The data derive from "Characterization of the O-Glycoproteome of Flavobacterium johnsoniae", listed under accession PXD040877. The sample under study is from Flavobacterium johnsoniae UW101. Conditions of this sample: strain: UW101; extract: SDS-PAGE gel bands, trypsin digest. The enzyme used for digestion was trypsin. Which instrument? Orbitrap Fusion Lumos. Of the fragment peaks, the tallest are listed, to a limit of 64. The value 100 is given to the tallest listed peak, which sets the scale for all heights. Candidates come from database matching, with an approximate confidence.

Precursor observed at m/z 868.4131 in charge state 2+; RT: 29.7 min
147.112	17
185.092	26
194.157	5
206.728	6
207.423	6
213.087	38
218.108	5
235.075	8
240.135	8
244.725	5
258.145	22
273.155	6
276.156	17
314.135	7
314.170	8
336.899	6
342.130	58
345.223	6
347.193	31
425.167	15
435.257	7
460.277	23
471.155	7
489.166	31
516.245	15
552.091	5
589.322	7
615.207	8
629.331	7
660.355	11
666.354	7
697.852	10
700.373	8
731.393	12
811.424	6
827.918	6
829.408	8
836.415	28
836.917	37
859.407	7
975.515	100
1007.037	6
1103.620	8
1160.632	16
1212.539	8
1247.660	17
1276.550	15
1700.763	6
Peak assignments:
mz,ion
147.112,y1
185.092,a2
213.087,b2
235.075,internal-M(+15.99)S
258.145,y2-H2O
273.155,internal-SGK
276.156,y2
314.135,a3
314.170,internal-AEL
342.130,b3
347.193,y3
425.167,b4-CH4SO
460.277,y4
471.155,b4-H2O
489.166,b4
516.245,internal-PFAAE
589.322,y5
615.207,b6-H2O
629.331,internal-PFAAEL
660.355,y6
697.852,y13(2+)
731.393,y7
836.415,parent-CH4SO(2+)
836.917,parent-CH4SO(2+) iso1
859.407,parent-H2O(2+)
975.515,y9
1103.620,y10
1160.632,y11
1247.660,y12
1276.550,b12
Call: (+26.02)-DAEM(+15.99)SGKPFAAELAEK
ID confidence: 0.90
Modified residues: an acetaldehyde adduct on the N-terminus and oxidation on M4
Calculated mass: 1734.8135 Da
Explained intensity: 84%
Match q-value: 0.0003
Residues whose order the peaks leave open: D1-A2, P8-F9